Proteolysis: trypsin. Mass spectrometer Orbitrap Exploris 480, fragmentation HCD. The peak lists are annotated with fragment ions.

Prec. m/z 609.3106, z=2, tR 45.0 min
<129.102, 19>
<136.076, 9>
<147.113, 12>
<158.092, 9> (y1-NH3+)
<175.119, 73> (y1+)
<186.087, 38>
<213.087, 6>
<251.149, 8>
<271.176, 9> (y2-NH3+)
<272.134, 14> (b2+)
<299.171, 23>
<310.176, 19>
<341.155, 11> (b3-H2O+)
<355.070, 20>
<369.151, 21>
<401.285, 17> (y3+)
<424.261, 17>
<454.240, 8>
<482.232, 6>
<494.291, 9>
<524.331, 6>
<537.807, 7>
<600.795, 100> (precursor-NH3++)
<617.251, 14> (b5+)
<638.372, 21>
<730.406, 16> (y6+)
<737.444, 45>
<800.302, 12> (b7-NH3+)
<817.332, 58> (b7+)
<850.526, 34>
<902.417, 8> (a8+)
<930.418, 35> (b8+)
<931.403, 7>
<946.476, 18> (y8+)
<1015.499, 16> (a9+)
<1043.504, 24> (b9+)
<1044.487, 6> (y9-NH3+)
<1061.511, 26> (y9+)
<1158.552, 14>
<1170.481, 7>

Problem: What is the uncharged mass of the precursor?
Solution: 1216.607 Da, found by subtracting 1.00728 from the m/z and multiplying the difference by 2.

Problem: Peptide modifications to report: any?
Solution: Modifications to report: none.

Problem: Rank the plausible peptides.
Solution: RDSEEAEIIR (confidence 99%)

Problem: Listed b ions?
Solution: b2, b5, b7, b8 and b9.

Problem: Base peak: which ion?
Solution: Peak m/z 600.795 -> precursor-NH3++: the whole peptide after loss of ammonia.